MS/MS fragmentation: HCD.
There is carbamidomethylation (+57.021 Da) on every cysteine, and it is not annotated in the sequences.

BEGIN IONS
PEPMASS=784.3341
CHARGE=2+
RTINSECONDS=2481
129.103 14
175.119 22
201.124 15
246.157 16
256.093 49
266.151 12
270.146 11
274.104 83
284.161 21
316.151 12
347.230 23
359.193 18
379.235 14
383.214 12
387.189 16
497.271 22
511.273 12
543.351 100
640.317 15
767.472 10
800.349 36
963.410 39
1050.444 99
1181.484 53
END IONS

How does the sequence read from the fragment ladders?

Charge 2+ and m/z 784.3341 put the neutral mass of the precursor at 1566.654 Da.

y-ion ladder, read starting at the C-terminus, from H2O plus a proton (19.018):
y1 175.119: +156.101 = R
y2 246.157: +71.038 = A
y3 383.214: +137.057 = H
y4 511.273: +128.059 = Q
y5 640.317: +129.044 = E
y6 800.349: +160.032 = C(+57.02)
y7 963.410: +163.061 = Y
y8 1050.444: +87.034 = S
y9 1181.484: +131.040 = M
Gap from the last y ion to MH+: 386.18 = a gap (residues unknown)

We read the b series from the N-terminus, starting from a proton (1.007):
b? 274.104: +273.097 = maybe C(+57.02) + L/I, or S + W; order not shown
b? 387.189: +113.085 = L/I

What the steps support is [273.097]LMSYCEQHAR; they leave the rest open. I and L are not distinguished.

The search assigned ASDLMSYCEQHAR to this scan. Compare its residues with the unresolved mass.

ASD accounts for the 273.097 gap (calc. 273.096).
The peptide's calculated mass is 1566.656 Da.

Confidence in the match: 99%
Assignments: [(1050.44, "y8"), (274.10, "b3"), (1181.48, "y9"), (256.09, "b3-18"), (963.41, "y7"), (800.35, "y6"), (175.12, "y1"), (359.19, "a4"), (387.19, "b4"), (246.16, "y2"), (640.32, "y5"), (511.27, "y4"), (316.15, "int(SDL)"), (383.21, "y3")]